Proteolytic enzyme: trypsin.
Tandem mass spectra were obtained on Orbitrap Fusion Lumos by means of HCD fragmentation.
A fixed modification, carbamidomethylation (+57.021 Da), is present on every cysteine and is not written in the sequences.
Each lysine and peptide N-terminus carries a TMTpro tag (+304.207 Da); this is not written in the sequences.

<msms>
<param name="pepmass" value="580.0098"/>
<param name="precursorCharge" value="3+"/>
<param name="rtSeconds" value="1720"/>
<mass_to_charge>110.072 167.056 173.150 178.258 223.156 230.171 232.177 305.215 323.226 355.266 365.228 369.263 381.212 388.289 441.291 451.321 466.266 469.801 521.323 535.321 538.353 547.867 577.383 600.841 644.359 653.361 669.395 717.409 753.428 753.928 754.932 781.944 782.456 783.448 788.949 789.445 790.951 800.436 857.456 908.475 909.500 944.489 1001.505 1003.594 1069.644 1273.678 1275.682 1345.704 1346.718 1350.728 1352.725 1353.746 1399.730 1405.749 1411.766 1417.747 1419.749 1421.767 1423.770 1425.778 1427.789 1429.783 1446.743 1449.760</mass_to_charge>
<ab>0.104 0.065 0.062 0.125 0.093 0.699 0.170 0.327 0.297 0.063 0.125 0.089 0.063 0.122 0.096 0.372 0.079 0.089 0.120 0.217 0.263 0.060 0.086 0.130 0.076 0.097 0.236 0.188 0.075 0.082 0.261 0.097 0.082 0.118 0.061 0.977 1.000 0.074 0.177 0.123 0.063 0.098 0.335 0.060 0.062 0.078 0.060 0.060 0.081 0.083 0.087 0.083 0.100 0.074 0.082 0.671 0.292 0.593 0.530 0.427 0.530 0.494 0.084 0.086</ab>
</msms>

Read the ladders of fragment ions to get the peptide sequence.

Neutral mass 1737.008 Da (precursor m/z 580.0098, 3+).

y-ion ladder, read starting at the C-terminus, from H2O plus a proton (19.018):
y1 451.321: +432.303 = K(+304.21)
y2 538.353: +87.032 = S
y3 669.395: +131.042 = M
y4 800.436: +131.041 = M
y5 857.456: +57.020 = G
y6 944.489: +87.033 = S
y7 1001.505: +57.016 = G
Going from the last y ion to the whole peptide (MH+): 736.51 = K(+304.21) with the terminal +304.21

Assigned peptide KGSGMMSK, theoretical mass 1737.010 Da.

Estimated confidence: near certain, 99%
Fragment annotation:
305.215  whole tag
369.263  b1^2
441.291  b3^2
451.321  y1
469.801  b4^2
521.323  y2-NH3
535.321  b5^2
538.353  y2
600.841  b6^2
644.359  b7^2
669.395  y3
800.436  y4
857.456  y5
944.489  y6
1001.505  y7
1069.644  b5